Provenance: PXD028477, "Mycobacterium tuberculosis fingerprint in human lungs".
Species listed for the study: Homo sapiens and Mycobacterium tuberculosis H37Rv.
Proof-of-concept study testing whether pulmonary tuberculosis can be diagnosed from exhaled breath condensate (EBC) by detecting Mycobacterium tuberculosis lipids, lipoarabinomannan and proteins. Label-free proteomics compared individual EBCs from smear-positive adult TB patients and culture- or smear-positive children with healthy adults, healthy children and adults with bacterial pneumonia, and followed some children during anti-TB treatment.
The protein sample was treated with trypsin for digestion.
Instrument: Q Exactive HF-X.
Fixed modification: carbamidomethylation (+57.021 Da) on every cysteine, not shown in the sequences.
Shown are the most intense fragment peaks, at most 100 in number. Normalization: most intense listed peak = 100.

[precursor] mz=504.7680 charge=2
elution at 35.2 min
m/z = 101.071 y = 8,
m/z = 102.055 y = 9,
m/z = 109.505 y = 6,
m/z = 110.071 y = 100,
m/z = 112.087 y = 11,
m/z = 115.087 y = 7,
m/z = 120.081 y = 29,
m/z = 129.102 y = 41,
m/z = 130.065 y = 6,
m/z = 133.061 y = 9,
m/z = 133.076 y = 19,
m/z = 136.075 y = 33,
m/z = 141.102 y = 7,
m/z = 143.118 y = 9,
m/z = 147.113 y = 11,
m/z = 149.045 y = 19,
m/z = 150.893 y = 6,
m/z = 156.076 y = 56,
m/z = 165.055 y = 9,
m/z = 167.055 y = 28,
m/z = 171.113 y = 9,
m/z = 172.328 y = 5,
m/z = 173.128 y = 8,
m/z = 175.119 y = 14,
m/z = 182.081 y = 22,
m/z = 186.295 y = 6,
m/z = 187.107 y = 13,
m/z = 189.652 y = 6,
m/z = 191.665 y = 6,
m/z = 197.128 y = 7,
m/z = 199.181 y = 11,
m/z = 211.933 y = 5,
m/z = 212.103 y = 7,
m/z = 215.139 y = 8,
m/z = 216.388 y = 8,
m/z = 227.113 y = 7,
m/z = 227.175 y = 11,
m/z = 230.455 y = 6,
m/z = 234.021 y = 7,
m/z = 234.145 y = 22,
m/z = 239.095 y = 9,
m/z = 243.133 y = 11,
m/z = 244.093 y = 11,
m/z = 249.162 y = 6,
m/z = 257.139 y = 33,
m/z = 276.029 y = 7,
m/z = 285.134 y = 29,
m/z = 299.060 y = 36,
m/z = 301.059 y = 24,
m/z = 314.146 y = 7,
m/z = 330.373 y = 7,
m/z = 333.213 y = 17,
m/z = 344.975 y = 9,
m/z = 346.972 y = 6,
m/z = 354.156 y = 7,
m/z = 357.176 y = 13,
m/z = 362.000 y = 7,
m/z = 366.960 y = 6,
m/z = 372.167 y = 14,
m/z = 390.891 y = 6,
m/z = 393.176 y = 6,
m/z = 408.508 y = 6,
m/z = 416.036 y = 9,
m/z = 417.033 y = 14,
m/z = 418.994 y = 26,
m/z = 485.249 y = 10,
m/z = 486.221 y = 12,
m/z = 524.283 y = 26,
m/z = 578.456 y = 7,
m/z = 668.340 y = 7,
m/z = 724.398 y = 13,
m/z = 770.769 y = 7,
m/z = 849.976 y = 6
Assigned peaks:
y1	156.076
y2	227.113
y3	314.146
y5	524.283
y7	724.398
b2	285.134
b3	372.167
b4	485.249
b4^2+	243.133
b3-H2O	354.156
a2	257.139
imm. H	110.071
imm. F	120.081
Top candidate: HFSIPLSAH (prob. 99%)
Mods: none
Formula: C47H69N13O12
Precursor mass error: +2.6 ppm
Intensity explained: 33%
Cleavages seen: 6 of 8
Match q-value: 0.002
Organism: Mycobacterium tuberculosis
Precursor neutral mass: 1007.521 Da